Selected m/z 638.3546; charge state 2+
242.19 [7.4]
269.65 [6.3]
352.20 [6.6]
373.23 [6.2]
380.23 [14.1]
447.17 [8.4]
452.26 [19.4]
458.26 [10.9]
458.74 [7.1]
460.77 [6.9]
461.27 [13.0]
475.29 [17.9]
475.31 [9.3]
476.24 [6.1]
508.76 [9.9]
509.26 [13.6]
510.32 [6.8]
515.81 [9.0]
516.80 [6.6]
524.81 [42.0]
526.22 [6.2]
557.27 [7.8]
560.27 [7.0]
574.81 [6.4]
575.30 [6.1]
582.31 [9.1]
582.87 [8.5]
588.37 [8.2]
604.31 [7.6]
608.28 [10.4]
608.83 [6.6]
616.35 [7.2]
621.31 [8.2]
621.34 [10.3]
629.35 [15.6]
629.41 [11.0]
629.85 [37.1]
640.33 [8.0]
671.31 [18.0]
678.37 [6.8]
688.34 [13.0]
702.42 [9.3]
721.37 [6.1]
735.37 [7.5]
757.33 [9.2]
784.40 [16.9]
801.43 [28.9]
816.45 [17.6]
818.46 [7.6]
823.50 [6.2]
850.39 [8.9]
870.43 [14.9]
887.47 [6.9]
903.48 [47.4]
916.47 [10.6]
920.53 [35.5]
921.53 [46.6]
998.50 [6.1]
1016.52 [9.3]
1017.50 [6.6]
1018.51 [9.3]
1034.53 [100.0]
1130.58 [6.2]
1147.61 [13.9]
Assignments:
| m/z | ion |
|---|---|
| 475.29 | y4 |
| 588.37 | y5 |
| 702.42 | y6 |
| 816.45 | y7 |
| 903.48 | y8 |
| 1034.53 | y9 |
| 1147.61 | y10 |
| 688.34 | b6 |
| 801.43 | b7 |
| 1016.52 | b9 |
| 508.76 | b9²⁺ |
| 458.26 | y4-NH3 |
| 1017.50 | y9-NH3 |
| 1130.58 | y10-NH3 |
| 671.31 | b6-NH3 |
| 784.40 | b7-NH3 |
| 629.35 | precursor-H2O²⁺ |
| 629.85 | precursor-NH3²⁺ |
Possible identities:
1. KLMSNNINTIK (prob. 0.99)
Mods: none | Molecular formula: C54H98N16O17S | Calculated mass: 1274.7017 Da | Intensity explained: 44% | Backbone bonds with an ion: 8 of 10 | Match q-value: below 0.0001 | Neutral mass: 1274.695 Da

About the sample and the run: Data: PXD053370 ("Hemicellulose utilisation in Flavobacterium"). The sample was sourced from Flavobacterium sp. F52. The sample: strain: DSM2064 (UW101); material: whole cells; medium: minimal A medium with glucose. Protease: trypsin. The spectra were recorded on Orbitrap Fusion.